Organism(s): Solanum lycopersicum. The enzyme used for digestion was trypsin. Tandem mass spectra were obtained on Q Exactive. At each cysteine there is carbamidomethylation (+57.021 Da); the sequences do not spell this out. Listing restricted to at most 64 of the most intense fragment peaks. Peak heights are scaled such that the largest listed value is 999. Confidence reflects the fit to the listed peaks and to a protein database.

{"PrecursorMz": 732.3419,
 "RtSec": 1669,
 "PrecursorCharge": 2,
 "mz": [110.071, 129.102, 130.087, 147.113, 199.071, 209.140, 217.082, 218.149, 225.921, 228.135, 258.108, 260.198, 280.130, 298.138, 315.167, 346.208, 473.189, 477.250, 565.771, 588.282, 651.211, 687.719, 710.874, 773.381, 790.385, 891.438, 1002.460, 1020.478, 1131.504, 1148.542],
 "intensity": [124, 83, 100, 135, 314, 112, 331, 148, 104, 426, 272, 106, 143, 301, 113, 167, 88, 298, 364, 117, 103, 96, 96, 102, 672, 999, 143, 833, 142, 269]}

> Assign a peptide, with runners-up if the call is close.
* ESVQETGQQMQAK [confident]

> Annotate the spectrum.
- y1-H2O, 129.102
- y1-NH3, 130.087
- y1, 147.113
- b2-H2O, 199.071
- b2, 217.082
- y2, 218.149
- int. VQ, 228.135
- int. QE, 258.108
- b3-H2O, 298.138
- int. SVQ, 315.167
- y3, 346.208
- y4, 477.250
- y10-H2O^2, 565.771
- y5-NH3, 588.282
- y7, 790.385
- y8, 891.438
- y9-H2O, 1002.460
- y9, 1020.478
- y10-NH3, 1131.504
- y10, 1148.542